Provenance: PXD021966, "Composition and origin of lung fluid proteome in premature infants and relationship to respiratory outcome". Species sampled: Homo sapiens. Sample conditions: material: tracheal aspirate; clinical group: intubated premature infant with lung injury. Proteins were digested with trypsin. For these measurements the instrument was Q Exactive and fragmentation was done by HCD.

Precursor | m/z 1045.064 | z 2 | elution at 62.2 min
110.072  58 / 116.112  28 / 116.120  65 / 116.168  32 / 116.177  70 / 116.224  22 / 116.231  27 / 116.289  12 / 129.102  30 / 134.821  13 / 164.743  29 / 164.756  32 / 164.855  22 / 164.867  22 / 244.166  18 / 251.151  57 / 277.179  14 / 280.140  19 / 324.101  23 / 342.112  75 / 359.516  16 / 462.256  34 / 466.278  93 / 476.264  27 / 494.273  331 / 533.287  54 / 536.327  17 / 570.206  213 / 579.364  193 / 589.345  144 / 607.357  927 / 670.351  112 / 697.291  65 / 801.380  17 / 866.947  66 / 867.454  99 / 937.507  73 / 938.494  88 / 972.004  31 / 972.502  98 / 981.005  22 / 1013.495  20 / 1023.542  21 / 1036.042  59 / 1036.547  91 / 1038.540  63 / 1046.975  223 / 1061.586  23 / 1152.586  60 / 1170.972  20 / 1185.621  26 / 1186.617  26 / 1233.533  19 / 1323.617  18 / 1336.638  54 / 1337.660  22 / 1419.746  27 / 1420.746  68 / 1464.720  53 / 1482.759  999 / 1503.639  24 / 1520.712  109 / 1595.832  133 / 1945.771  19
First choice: TLAAHLPAEFTPAVHASLDK
Confidence: almost certain
Could also be: none in contention
PTMs: none
Bond coverage: 10 of 19
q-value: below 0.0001
From protein: Hemoglobin subunit alpha (HBA1, P69905)
Taxon: Homo sapiens
Precursor neutral mass: 2088.113 Da
Peak annotations:
1482.76: y_14
607.36: b_6
494.27: b_5
589.35: b_6-H2O
1595.83: y_15
670.35: y_6
867.45: y_16(2+)+i
466.28: a_5
1036.55: precursor-NH3(2+)
937.51: y_9
866.95: y_16(2+)
1038.54: y_10
1152.59: b_11
1036.04: precursor-H2O(2+)
110.07: H immonium
251.15: int. HL
533.29: y_5
1464.72: y_14-H2O
462.26: y_4
972.00: b_19(2+)
129.10: y_1-H2O
476.26: b_5-H2O
1419.75: b_14
1186.62: y_11+i
1185.62: y_11
280.14: int. AAH